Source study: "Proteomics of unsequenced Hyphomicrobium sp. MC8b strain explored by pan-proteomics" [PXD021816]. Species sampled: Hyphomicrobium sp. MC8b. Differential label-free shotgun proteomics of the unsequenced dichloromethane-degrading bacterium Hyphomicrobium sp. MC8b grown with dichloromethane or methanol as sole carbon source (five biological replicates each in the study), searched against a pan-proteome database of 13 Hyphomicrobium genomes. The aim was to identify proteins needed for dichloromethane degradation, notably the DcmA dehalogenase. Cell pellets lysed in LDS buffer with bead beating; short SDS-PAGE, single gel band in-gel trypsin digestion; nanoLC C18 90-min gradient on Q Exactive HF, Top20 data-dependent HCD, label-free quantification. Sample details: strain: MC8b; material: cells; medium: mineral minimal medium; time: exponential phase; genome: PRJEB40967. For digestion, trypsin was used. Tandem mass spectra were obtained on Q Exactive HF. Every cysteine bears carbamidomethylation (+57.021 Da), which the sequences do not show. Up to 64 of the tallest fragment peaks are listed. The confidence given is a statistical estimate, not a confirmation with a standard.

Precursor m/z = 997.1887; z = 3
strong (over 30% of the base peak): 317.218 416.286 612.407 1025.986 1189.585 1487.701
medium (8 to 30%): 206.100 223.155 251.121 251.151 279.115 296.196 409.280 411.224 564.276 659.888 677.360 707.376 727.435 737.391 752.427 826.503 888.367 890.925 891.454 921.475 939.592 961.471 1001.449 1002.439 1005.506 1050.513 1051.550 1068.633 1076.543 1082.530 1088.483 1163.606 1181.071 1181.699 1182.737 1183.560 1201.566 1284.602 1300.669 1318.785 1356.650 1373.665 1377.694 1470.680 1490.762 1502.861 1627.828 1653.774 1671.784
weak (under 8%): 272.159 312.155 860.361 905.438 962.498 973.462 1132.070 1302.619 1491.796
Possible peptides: {"MFDGNSVHLSLTANPSHLEIVDPVVLGK": "very strong, 99%"}
Formula: C133H213N35O41S | Intensity explained: 75% | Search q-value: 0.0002 | Order not fixed by the main ion series: M1-F2, D3-H8, P15-S16, P23-V24, L26-K28
Peak labels: {"int. HL-CO": 223.155, "a2+": 251.121, "int. HL": 251.151, "b2+": 279.115, "int. PVV": 296.196, "int. VDP": 312.155, "y3+": 317.218, "int. PVVL": 409.280, "int. VDPV": 411.224, "y4+": 416.286, "int. PSHLE": 564.276, "y6+": 612.407, "y12++": 659.888, "int. PSHLEI": 677.360, "y7+": 727.435, "y8+": 826.503, "b8+": 888.367, "y9+": 939.592, "b18++": 961.471, "a9+": 973.462, "b9+": 1001.449, "b19++": 1025.986, "y10+": 1068.633, "b20++": 1082.530, "b10+": 1088.483, "b21++": 1132.070, "b22-NH3++": 1181.071, "y11+": 1181.699, "b11-H2O+": 1183.560, "b22++": 1189.585, "b11+": 1201.566, "b12-H2O+": 1284.602, "b12+": 1302.619, "y12+": 1318.785, "b13+": 1373.665, "b14-NH3+": 1470.680, "b14+": 1487.701, "y14+": 1502.861, "b16-H2O+": 1653.774, "b16+": 1671.784}